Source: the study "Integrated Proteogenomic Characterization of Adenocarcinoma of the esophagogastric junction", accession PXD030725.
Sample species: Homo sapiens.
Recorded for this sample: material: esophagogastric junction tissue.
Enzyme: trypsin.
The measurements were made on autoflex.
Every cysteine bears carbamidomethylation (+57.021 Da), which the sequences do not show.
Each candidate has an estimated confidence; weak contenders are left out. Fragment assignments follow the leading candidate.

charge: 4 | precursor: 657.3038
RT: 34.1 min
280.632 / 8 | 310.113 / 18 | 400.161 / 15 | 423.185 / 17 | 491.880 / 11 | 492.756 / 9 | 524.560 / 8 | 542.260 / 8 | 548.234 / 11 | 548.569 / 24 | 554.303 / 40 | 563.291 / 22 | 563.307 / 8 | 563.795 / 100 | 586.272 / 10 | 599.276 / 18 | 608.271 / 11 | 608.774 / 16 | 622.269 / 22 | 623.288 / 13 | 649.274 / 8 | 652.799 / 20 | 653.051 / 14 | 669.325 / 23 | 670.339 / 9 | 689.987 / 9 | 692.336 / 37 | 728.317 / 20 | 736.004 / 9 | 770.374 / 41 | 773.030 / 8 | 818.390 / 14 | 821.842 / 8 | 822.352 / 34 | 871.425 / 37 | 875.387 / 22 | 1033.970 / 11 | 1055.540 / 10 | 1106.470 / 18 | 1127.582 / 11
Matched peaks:
* 554.30 = y4
* 669.33 = y5 +D
* 770.37 = y6 +T
* 871.43 = y7 +T
* 492.76 = y8²⁺ +L
* 1055.54 = y9 +A
* 563.80 = y10²⁺ +A
* 692.34 = y12²⁺ +PC
* 1033.97 = y17²⁺
* 773.03 = y19³⁺ +IH
* 310.11 = b3 +HGD
* 280.63 = b5²⁺ +IH
* 822.35 = b7 +FD
* 1106.47 = b9 +HF
* 622.27 = b10²⁺ +H
* 524.56 = b13³⁺ +PCA
* 821.84 = b14²⁺ +A
* 548.23 = b14³⁺
* 652.80 = precursor-H2O⁴⁺
* 653.05 = precursor-NH3⁴⁺
* 400.16 = internal-HFD
Best match: HGDIHFDHFHPCAALTTDHIER
Match confidence: 0.99
PTMs: only the fixed ones | Precursor error: -2.7 ppm | Matched intensity: 65% | Source protein: Probable ATP-dependent RNA helicase DDX60 (DDX60, Q8IY21) | Organism: Homo sapiens